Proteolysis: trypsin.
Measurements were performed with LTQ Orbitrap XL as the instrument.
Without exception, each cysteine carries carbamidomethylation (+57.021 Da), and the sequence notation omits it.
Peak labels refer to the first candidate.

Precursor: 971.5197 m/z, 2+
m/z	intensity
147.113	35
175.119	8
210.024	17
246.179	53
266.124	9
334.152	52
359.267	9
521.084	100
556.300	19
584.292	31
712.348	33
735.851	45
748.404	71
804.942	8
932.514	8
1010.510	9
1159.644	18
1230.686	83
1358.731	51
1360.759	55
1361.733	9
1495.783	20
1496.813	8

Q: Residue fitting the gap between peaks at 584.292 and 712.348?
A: The residue mass of glutamine (Q) is 128.059, which matches the gap of 128.056.

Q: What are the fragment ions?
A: [(147.113, "y1"), (246.179, "y2"), (359.267, "y3"), (932.514, "y8"), (1159.644, "y10"), (1230.686, "y11"), (1358.731, "y12"), (1495.783, "y13"), (748.404, "y13^2"), (804.942, "y14^2"), (334.152, "b2"), (584.292, "b4"), (712.348, "b5"), (1010.510, "b8"), (735.851, "b12^2"), (556.300, "a4"), (266.124, "HQ internal")]

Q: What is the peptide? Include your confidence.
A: FWLHQANLSMNQLIVK
Assignment confidence: 99%
Not ruled out: none found

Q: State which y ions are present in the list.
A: y1, y2, y3, y8, y10, y11, y12, y13 and y14.

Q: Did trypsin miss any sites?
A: No.